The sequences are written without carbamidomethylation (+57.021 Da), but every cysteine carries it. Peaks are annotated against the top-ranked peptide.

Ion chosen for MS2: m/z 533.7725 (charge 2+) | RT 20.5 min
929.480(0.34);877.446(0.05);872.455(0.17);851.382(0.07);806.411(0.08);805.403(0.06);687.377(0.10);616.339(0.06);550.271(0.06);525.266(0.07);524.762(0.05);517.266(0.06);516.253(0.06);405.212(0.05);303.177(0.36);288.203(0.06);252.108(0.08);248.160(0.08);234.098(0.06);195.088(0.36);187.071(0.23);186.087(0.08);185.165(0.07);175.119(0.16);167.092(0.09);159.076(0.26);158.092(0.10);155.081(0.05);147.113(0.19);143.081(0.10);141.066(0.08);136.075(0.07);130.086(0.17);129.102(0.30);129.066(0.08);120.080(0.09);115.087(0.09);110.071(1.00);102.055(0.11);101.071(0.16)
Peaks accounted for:
175.12  y1
303.18  y3
517.27  y5
616.34  y6
687.38  y7
872.46  y9
929.48  y10
195.09  b2
252.11  b3
550.27  b6
158.09  y1-NH3
234.10  b3-H2O
167.09  a2
524.76  parent-H2O++
129.07  GA internal
186.09  GQ internal
101.07  Q immonium
110.07  H immonium
525.27  parent-H2O++ 13C
Ranking:
#1 HGGQAVVDGAR (almost certain, 99%)
Calculated mass: 1065.5316 Da | Mass error: -1.0 ppm | Explained intensity: 60% | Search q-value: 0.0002 | Species: Chlorella vulgaris | Observed mass: 1065.530 Da | Stretches of unproven order: V7-D8, G9-A10

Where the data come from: The biological material was derived from Chlorella vulgaris. The sample: material: whole cells; treatment: spark discharge; extract: pellet; time: directly processed. The sample was digested using trypsin. Mass spectrometer Q Exactive, fragmentation HCD.